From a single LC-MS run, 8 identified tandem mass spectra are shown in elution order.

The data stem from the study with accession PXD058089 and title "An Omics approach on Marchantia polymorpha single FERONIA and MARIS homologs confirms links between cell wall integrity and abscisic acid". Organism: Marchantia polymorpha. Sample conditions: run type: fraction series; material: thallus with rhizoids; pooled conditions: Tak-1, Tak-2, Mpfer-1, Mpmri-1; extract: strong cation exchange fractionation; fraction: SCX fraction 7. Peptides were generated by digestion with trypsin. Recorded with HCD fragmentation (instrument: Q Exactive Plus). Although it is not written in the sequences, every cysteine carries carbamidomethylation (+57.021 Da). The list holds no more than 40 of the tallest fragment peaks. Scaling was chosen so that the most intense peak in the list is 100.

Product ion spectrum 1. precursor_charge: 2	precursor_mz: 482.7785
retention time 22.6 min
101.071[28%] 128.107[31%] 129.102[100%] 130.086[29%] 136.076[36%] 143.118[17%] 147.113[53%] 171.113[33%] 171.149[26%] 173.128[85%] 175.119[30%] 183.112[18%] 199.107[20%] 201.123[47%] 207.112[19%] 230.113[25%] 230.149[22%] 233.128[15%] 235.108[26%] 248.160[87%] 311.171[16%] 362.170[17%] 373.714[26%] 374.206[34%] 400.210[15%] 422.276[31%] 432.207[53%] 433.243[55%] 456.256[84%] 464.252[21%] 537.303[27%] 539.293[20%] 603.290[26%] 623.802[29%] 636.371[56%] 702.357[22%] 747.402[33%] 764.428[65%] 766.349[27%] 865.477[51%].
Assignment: VTQVDFKK (0.99)
Calculated mass: 963.5389 Da; Bonds covered: 6 of 7; Protein's organism: Marchantia polymorpha
Identified fragments:
129.102	y1-18
173.128	a2
764.428	y6
636.371	y5
433.243	y7(2+)
147.113	y1
865.477	y7
201.123	b2
374.206	y6-17(2+)
747.402	y6-17
422.276	y3
130.086	y1-17
101.071	Q immonium
537.303	y4
373.714	y6-18(2+)
230.113	int. TQ
183.112	b2-18
362.170	int. VDF
311.171	b3-18

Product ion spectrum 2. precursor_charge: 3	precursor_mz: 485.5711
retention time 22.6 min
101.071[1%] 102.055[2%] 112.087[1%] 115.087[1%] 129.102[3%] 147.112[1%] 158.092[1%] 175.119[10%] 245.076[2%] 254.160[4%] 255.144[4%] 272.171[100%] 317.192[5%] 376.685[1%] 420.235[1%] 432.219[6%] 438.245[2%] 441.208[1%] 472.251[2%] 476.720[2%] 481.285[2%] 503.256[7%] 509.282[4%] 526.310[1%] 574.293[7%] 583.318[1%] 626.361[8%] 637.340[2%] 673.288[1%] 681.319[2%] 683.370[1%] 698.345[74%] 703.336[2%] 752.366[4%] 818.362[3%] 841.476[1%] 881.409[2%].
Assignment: RPPSAQDEAADAAR (0.99)
Calculated mass: 1453.6910 Da; Bonds covered: 10 of 13
Identified fragments:
175.119	y1
503.256	y5
574.293	y6
432.219	y4
317.192	y3
752.366	b7
509.282	b5
255.144	b5(2+)
254.160	b2
818.362	y8
637.340	b6
102.055	E immonium
881.409	b8
703.336	y7
438.245	b4
481.285	a5
376.685	b7(2+)
441.208	b8(2+)
420.235	b4-18
158.092	y1-17
101.071	Q immonium
112.087	R-17 immonium

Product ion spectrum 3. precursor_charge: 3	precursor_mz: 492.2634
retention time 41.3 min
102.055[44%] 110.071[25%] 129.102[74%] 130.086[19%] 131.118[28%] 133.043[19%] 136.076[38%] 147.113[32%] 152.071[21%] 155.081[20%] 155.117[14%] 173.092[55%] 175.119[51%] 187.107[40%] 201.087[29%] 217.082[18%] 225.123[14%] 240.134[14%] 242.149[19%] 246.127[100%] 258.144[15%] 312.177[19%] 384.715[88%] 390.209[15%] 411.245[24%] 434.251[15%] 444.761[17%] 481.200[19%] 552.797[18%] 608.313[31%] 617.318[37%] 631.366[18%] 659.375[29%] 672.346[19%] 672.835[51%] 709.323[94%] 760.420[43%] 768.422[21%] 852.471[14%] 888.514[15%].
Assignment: LQESEKTEELIR (0.99)
Calculated mass: 1473.7675 Da; Bonds covered: 6 of 11
Identified fragments:
175.119	y1
672.835	y11-17(2+)
102.055	E immonium
760.420	y6
617.318	y10(2+)
608.313	y10-18(2+)
659.375	y5
242.149	b2
672.346	y11-18(2+)
552.797	y9(2+)
444.761	y7(2+)
888.514	y7
225.123	b2-17

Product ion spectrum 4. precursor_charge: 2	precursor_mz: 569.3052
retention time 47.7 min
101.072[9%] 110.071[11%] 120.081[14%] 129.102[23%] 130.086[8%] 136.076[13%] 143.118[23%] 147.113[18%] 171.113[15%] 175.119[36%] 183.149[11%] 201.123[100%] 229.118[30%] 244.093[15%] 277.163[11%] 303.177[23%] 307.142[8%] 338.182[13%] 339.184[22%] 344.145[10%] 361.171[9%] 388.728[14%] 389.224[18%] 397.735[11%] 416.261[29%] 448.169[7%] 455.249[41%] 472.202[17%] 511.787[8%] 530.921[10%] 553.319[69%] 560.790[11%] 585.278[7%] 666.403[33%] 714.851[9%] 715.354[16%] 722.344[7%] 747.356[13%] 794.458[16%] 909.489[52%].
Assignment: DIDQLHIQR (0.99)
Calculated mass: 1136.5938 Da; Bonds covered: 8 of 8; Protein's organism: Marchantia polymorpha
Identified fragments:
201.123	a2
553.319	y4
909.489	y7
455.249	y7(2+)
175.119	y1
666.403	y5
229.118	b2
416.261	y3
303.177	y2
389.224	y6-17(2+)
472.202	b4
794.458	y6
244.093	int. DQ
560.790	precursor-17(2+)
110.071	H immonium
277.163	y4(2+)
397.735	y6(2+)
344.145	b3
101.072	Q immonium
511.787	y8(2+)
722.344	b6

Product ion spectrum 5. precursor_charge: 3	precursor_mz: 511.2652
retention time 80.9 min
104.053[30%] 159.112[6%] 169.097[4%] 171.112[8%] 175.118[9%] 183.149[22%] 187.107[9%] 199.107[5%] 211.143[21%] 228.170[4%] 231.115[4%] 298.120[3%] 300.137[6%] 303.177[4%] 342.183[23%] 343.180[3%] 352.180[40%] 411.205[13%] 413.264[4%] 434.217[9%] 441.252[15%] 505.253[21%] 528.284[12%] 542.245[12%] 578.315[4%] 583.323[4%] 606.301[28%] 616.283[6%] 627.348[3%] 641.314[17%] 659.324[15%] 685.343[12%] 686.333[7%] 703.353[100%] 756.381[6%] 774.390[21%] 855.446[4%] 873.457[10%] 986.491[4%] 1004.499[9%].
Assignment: VSMPIMVAPTAMQR (0.99)
Calculated mass: 1530.7721 Da; Bonds covered: 10 of 13
Identified fragments:
703.353	y6
352.180	y6(2+)
104.053	M immonium
606.301	y5
342.183	int. MPI
183.149	int. PI-28
211.143	int. PI
774.390	y7
505.253	y4
641.314	b6-18
441.252	int. PIMV
659.324	b6
528.284	b5
685.343	y6-18
873.457	y8
434.217	y3
1004.499	y9
175.118	y1
187.107	b2
171.112	int. VA
686.333	y6-17
159.112	a2
756.381	y7-18
300.137	b3-18
199.107	int. PT
986.491	y9-18
231.115	int. MV
855.446	y8-18
303.177	y2
169.097	b2-18

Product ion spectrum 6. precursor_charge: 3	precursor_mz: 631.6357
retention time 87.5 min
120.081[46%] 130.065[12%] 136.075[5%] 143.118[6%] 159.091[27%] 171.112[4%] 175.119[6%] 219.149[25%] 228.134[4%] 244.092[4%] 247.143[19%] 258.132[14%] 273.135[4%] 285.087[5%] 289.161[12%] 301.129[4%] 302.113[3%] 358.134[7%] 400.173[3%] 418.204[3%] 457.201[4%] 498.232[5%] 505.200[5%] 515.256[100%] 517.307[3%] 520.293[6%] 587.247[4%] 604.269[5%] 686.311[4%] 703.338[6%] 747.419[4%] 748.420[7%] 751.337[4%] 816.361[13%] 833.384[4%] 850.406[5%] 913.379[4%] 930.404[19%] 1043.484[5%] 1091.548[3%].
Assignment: VFVNDQFLNWDPENR (0.99)
Calculated mass: 1891.8853 Da; Bonds covered: 9 of 14
Identified fragments:
515.256	y4
120.081	F immonium
159.091	W immonium
219.149	a2
930.404	y7
247.143	b2
258.132	y4(2+)
816.361	y6
289.161	y2
358.134	int. NDQ
175.119	y1
703.338	b6
498.232	y4-17
1043.484	y8
850.406	b7
505.200	int. NDQF
833.384	b7-17
273.135	int. NW-28
457.201	int. VNDQ
301.129	int. NW
913.379	y7-17
244.092	int. DQ
686.311	b6-17
228.134	int. LN
418.204	y3
302.113	int. WD
400.173	y6-17(2+)

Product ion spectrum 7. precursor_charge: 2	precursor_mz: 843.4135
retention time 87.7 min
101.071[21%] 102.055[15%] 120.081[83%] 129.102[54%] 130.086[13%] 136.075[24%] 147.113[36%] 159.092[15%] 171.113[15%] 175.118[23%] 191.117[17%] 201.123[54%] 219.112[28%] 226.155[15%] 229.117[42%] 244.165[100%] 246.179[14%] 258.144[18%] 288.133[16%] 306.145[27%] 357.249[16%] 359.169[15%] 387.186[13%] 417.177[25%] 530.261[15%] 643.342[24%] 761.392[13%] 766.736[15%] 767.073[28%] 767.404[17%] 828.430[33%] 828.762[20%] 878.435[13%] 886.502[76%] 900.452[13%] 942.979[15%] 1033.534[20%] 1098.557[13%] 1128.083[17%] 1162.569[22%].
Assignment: FASAFEM(+15.99)PGFDIIPK (0.99)
Calculated mass: 1684.8171 Da; Bonds covered: 8 of 14; Protein's organism: Marchantia polymorpha
Identified fragments:
244.165	y2
120.081	F immonium
886.502	y8
129.102	y1-18
201.123	int. DI-28
229.117	int. DI
147.113	y1
219.112	b2
306.145	b3
417.177	int. PGFD
643.342	int. PGFDII
1162.569	y10
1033.534	y9
191.117	a2
357.249	y3
288.133	b3-18
102.055	E immonium
530.261	int. PGFDI
226.155	y2-18
359.169	b4-18
130.086	y1-17

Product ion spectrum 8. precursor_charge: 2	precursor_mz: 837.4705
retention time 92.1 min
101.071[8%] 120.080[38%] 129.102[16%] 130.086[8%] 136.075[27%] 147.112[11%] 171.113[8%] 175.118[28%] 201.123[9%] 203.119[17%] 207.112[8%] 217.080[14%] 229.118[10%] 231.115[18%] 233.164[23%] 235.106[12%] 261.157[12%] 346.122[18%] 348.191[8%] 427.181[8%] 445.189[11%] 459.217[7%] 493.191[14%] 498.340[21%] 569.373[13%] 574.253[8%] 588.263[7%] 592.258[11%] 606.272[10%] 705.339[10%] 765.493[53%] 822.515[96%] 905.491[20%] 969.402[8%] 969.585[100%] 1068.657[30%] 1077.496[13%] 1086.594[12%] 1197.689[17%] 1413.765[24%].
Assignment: IFSEEVFGPVAPLIR (0.99)
Calculated mass: 1672.9188 Da; Bonds covered: 10 of 14
Identified fragments:
969.585	y9
822.515	y8
765.493	y7
120.080	F immonium
1068.657	y10
175.118	y1
1413.765	y13
233.164	a2
498.340	y4
346.122	int. SEE
1197.689	y11
217.080	int. SE
493.191	int. FSEE
569.373	y5
261.157	b2
235.106	int. FS
445.189	int. SEEV
705.339	b6
606.272	b5
229.118	int. EV
201.123	int. EV-28
207.112	int. FS-28
348.191	b3
171.113	int. VA
459.217	b4-18
588.263	b5-18